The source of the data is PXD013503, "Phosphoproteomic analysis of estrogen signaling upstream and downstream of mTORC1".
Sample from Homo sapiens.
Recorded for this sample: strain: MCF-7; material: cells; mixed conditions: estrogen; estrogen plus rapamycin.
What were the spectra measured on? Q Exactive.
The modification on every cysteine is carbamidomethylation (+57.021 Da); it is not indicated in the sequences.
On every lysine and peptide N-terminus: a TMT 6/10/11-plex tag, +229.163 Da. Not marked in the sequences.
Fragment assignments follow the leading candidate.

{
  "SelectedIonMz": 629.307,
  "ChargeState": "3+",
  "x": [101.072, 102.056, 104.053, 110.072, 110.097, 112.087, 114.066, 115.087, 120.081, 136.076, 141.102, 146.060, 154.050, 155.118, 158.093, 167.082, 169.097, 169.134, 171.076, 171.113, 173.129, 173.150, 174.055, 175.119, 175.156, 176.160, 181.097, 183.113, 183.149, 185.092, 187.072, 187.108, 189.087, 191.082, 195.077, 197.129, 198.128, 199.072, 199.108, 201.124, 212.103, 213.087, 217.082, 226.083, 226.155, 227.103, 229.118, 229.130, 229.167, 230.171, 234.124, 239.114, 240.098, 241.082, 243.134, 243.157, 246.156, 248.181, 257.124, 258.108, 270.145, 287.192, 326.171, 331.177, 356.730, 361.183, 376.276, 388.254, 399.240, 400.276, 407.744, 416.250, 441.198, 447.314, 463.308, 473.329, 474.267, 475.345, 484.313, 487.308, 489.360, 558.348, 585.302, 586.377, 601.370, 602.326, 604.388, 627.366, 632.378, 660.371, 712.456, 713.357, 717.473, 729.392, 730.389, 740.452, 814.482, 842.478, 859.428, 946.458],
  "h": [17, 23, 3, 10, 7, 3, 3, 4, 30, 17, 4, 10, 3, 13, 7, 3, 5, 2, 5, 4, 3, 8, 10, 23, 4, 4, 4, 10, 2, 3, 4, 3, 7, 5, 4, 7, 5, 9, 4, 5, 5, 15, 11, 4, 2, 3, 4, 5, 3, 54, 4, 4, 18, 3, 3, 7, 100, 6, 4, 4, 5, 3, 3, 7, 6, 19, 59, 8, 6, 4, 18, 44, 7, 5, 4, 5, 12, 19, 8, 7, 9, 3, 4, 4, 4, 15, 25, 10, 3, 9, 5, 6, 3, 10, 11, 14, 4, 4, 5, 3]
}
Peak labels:
- y(1), 175.119
- y(2), 246.156
- y(3), 361.183
- y(3)^2+, 181.097
- y(4), 474.267
- y(5), 602.326
- y(6), 730.389
- y(7), 859.428
- y(8), 946.458
- b(1), 416.250
- b(3), 660.371
- y(1)-NH3, 158.093
- y(2)-NH3, 229.130
- y(5)-NH3, 585.302
- y(6)-NH3, 713.357
- b(4)-H3PO4, 729.392
- b(5)-H3PO4, 842.478
- a(1), 388.254
- a(3), 632.378
- imm(Q), 101.072
- imm(E), 102.056
- imm(R-NH3), 112.087
- imm(F), 120.081
- tag ion, 230.171
Hits:
1) WPFS(ph)LSEQQLDAR [0.95]
2) WPFSLS(ph)EQQLDAR [0.05]
Modifications: phosphorylation on S4; Elemental formula: C79[13C]4H126N20[15N]O27P; Theoretical neutral mass: 1884.8974 Da; Neutral mass: 1884.899 Da; Stretches of unproven order: P2-F3, S4-L5